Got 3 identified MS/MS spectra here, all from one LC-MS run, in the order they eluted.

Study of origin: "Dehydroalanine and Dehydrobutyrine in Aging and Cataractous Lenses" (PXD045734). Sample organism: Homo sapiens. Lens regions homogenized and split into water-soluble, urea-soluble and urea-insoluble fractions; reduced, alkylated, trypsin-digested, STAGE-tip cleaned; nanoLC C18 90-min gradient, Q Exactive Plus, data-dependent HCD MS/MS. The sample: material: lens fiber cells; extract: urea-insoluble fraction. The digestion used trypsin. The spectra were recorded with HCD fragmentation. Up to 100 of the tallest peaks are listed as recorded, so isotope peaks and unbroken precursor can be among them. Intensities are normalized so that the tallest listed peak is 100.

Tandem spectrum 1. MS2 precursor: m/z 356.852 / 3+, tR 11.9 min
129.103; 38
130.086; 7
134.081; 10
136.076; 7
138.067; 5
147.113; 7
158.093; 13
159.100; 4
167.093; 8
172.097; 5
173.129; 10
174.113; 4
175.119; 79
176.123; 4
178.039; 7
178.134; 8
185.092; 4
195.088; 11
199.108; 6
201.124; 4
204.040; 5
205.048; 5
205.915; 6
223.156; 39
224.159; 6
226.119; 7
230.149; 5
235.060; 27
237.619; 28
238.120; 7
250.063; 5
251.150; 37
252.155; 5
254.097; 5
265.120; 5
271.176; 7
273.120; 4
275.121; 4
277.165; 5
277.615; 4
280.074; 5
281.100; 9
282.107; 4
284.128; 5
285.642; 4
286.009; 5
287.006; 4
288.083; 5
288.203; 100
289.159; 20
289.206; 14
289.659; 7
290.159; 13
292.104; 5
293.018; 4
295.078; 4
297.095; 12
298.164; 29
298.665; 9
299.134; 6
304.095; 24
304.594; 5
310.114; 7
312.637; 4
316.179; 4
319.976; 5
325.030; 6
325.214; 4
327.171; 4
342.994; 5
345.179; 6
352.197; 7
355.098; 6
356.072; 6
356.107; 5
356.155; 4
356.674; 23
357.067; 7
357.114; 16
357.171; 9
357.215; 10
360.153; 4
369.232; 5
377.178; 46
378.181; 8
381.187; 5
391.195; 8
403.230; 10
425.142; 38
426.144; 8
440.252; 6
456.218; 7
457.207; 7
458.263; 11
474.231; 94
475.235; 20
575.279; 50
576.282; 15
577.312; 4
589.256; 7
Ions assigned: y1 175.119; y3 377.178; y4 474.231; y4 2+ 237.619; y5 589.256; b2 251.150; b3 352.197; b5 2+ 298.164; y1-NH3 158.093; y2-NH3 273.120; y3-NH3 360.153; y4-H2O 456.218; y4-NH3 457.207; b5-H2O 577.312; b5-H2O 2+ 289.159; a2 223.156; internal TKD 345.179; internal ITKD 458.263; y1 iso1 176.123; a2 iso1 224.159; y4 2+ iso1 238.120; b2 iso1 252.155; b5-H2O 2+ iso1 289.659; b5 2+ iso1 298.665; y3 iso1 378.181; y4 iso1 475.235
Suggested sequence: HITKDPSDR
Est. probability: 99%

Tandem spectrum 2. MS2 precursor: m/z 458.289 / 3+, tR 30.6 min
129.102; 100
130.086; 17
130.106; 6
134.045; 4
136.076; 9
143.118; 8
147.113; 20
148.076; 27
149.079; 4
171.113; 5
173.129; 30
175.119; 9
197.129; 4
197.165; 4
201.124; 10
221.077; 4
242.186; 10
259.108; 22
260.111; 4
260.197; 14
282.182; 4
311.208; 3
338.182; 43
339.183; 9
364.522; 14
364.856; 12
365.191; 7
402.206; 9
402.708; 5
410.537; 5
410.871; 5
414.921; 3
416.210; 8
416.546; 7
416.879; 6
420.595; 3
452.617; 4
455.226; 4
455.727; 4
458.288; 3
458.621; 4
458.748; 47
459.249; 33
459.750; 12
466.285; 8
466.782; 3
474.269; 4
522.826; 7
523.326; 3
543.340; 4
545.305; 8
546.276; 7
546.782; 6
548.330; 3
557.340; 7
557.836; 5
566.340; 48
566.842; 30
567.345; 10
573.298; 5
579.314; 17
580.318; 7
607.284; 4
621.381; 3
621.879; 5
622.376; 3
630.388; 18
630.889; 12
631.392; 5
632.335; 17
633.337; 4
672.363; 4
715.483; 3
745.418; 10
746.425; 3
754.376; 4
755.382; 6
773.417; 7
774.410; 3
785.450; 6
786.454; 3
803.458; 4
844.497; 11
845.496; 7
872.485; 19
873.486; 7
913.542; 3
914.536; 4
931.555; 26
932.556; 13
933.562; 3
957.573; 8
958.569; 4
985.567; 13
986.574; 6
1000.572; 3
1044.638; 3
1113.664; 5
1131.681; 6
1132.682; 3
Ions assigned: y1 147.113; y2 260.197; y6 715.483; y8 931.555; y8 2+ 466.285; y9 1044.638; y9 2+ 522.826; y10 1131.681; y10 2+ 566.340; y11 2+ 630.388; y11 3+ 420.595; b2 242.186; b10 1113.664; b10 2+ 557.340; y1-H2O 129.102; y1-NH3 130.086; y8-H2O 913.542; y8-NH3 914.536; y11-H2O 2+ 621.381; y11-NH3 2+ 621.879; b3-H2O 311.208; b10-H2O 2+ 548.330; prec-NH3 3+ 452.617; prec 3+ 458.288; y1-H2O iso1 130.106; prec 3+ iso1 458.621; y9 2+ iso1 523.326; y10 2+ iso1 566.842; y10 2+ iso2 567.345; y11-NH3 2+ iso1 622.376; y11 2+ iso1 630.889; y11 2+ iso2 631.392; y8 iso1 932.556; y8 iso2 933.562; y10 iso1 1132.682
Suggested sequence: LKSISERLSVLK
Est. probability: 99%

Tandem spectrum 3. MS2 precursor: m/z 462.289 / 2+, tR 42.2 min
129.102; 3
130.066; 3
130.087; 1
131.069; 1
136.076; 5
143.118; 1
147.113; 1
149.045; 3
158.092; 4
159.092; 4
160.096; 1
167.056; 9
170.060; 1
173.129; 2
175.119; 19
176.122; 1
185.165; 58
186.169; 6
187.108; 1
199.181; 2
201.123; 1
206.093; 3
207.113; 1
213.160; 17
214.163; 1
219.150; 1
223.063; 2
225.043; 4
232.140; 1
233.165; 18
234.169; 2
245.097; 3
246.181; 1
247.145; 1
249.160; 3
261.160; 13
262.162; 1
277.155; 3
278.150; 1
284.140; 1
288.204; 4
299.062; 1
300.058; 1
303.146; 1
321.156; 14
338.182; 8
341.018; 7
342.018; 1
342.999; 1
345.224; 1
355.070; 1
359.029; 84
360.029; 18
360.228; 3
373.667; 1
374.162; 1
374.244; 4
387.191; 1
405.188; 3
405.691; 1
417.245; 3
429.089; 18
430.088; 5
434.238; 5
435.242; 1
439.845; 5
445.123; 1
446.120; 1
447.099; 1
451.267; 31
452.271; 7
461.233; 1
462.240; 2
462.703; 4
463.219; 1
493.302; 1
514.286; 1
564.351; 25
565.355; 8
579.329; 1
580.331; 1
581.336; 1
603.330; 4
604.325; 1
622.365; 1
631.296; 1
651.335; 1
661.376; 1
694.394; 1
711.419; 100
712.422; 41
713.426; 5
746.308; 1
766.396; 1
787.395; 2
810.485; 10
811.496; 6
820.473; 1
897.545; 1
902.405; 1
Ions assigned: y1 175.119; y2 338.182; y3 451.267; y4 564.351; y5 711.419; y6 810.485; b2 213.160; b3 360.228; y1-NH3 158.092; y2-NH3 321.156; y3-NH3 434.238; y5-NH3 694.394; a2 185.165; internal VF-CO 219.150; internal FI-CO 233.165; internal VF 247.145; internal IY-CO 249.160; internal FI 261.160; internal IY 277.155; internal FII 374.244; imm(Y) 136.076; y1 iso1 176.122; a2 iso1 186.169; b2 iso1 214.163; internal FI-CO iso1 234.169; internal FI iso1 262.162; y3-NH3 iso1 435.242; y3 iso1 452.271; y4 iso1 565.355; y5 iso1 712.422; y5 iso2 713.426
Suggested sequence: LVFIIYR
Est. probability: 99%